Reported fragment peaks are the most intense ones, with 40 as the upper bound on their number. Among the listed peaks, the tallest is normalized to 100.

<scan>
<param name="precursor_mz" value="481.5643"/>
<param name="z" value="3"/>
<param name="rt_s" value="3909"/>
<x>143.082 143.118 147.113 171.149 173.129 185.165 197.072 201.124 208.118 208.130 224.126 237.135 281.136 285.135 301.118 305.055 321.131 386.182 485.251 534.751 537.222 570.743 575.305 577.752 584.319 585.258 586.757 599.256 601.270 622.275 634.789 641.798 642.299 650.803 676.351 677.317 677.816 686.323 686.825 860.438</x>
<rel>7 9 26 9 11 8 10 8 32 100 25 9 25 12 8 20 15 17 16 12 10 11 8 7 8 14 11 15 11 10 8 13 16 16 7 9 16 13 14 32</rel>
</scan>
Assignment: AAVFNHFISDGVK with a calcium ion in place of two protons (+37.947 Da); the site is not settled, probability 90%
Protein match: Complement C3 (C3, P01027) | Protein's organism: Mus musculus
Annotated peaks: b(2) = 143.082; y(1) = 147.113; b(5)-H2O = 485.251; b(10)++ = 570.743; b(11)++ = 599.256; y(10)++ = 601.270; y(11)-H2O++ = 641.798; y(11)-H2O++ 13C = 642.299; y(11)++ = 650.803; y(12)-H2O++ = 677.317; y(12)-NH3++ = 677.816; y(12)++ = 686.323; y(12)++ 13C = 686.825

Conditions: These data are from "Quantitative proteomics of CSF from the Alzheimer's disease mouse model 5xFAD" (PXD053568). In terms of species, the sample is from Mus musculus. Enzymatic digestion was performed using trypsin. How were the spectra acquired? On Q Exactive HF, using HCD.